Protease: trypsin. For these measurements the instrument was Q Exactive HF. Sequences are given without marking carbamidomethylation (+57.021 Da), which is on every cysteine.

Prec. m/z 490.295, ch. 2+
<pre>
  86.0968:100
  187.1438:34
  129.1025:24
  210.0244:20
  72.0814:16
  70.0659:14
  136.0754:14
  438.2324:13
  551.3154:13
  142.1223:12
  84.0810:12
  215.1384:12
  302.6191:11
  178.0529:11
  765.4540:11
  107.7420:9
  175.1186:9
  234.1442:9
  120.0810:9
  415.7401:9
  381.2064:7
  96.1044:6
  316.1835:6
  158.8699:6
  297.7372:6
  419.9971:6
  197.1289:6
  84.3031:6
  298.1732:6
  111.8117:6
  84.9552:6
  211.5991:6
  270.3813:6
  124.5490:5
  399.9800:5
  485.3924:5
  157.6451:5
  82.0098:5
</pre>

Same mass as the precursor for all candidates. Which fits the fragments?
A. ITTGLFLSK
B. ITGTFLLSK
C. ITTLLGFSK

C (ITTLLGFSK).

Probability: 99%
Identified fragments:
y2 234.1442
y3 381.2064
y4 438.2324
y5 551.3154
y7 765.4540
b2 215.1384
b3 316.1835
y1-18 129.1025
b2-18 197.1289
b3-18 298.1732
a2 187.1438
K-17 immonium 84.0810
L/I immonium 86.0968
F immonium 120.0810